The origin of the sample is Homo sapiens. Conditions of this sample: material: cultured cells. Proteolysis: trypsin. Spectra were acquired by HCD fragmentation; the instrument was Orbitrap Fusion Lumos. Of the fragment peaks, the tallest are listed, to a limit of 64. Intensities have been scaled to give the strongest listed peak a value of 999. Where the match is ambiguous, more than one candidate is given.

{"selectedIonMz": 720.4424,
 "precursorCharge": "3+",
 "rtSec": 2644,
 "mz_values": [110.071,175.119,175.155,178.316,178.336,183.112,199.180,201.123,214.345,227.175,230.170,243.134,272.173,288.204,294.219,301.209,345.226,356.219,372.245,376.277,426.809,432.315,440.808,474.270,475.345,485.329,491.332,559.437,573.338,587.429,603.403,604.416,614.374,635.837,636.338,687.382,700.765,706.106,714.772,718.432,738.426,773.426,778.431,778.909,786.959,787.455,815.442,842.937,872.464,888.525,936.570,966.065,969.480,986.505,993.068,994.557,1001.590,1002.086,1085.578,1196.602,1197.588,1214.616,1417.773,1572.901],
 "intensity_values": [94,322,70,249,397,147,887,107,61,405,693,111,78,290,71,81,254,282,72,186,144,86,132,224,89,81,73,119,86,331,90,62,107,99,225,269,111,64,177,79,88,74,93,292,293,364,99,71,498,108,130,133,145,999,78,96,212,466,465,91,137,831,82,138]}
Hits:
* [TMT6plex]-K[TMT6plex]PPVTFAEK[TMT6plex]GELR [near certain]
Molecular formula: C91[13C]12H170N21[15N]3O25 | Calculated monoisotopic mass: 2158.3083 Da | Intensity explained: 26% | From protein: Tripartite motif-containing protein 29 (TRIM29, Q14134) | Neutral mass: 2158.305 Da
Interpreted peaks: 175.119 y1 | 288.204 y2 | 474.270 y4 | 738.426 y11++ | 1572.901 y12 | 786.959 y12++ | 587.429 b1 | 294.219 b1++ | 440.808 b4++ | 491.332 b5++ | 936.570 b11++ | 778.431 y12-NH3++ | 559.437 a1 | 714.772 precursor-NH3+++ | 230.170 tag ion | 787.455 y12++ isotope
Another precursor seems to contribute: [TMT6plex]-AALEQREQDAVDQVK[TMT6plex], 3+, precursor 720.07. Ions: 372.245 b2 | 376.277 y1 | 475.345 y2 | 485.329 b3 | 603.403 y3 | 614.374 b4 | 718.432 y4